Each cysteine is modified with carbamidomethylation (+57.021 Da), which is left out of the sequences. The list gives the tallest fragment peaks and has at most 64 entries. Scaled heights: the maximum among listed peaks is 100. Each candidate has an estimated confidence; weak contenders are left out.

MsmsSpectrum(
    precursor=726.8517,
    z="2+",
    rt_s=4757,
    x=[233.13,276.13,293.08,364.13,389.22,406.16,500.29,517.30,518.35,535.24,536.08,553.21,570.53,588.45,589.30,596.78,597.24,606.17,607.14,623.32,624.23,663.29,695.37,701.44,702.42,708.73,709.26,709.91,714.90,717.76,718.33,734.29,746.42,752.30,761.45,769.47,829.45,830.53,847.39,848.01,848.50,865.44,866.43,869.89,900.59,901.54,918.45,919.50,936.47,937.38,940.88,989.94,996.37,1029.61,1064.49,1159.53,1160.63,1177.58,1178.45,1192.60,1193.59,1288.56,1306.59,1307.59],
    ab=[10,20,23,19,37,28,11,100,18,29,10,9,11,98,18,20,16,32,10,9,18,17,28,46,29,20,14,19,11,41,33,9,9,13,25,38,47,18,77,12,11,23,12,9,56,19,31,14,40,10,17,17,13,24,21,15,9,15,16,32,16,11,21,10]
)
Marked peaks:
- a2, 233.13
- y2, 276.13
- y3, 389.22
- b3-H2O, 406.16
- y4-NH3, 500.29
- y4, 517.30
- y4 isotope, 518.35
- b4-H2O, 535.24
- b4-H2O isotope, 536.08
- b4, 553.21
- y5, 588.45
- y5 isotope, 589.30
- b5-H2O, 606.17
- b5-H2O isotope, 607.14
- b5, 624.23
- y6, 701.44
- precursor-H2O 2+, 717.76
- b6-H2O, 734.29
- b6, 752.30
- y7, 829.45
- y7 isotope, 830.53
- b7-H2O, 847.39
- b7, 865.44
- b7 isotope, 866.43
- y8, 900.59
- y8 isotope, 901.54
- b8-H2O, 918.45
- b8-H2O isotope, 919.50
- b8, 936.47
- b8 isotope, 937.38
- y9, 1029.61
- b9, 1064.49
- b10-H2O, 1159.53
- b10-H2O isotope, 1160.63
- b10, 1177.58
- y10, 1192.60
- y10 isotope, 1193.59
- b11-H2O, 1288.56
- b11, 1306.59
- b11 isotope, 1307.59
Rank 1: EMYEAQLAQIEK - almost certain, 99%
Chemical formula: C63H101N15O22S
Monoisotopic mass: 1451.6966 Da
Error: -5.4 ppm
Matched intensity: 71%
Bond coverage: 10 of 11
Protein match: Enkurin domain-containing protein (AB1Y20_005876, A0AB34J0T0)
Protein positions: 284-295
Organism: Prymnesium parvum
Order taken from the database: E1-M2

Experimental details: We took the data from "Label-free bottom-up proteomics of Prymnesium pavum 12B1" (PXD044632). Sample species: Prymnesium parvum. Recorded for this sample: strain: 12B1; material: lyophilized cell pellet; extract: tryptic peptides (urea/SDS lysate). Digestion: trypsin. The fragmentation method was CID, and the measurements were made on Orbitrap Fusion. Fragment tolerance: 0.5 m/z.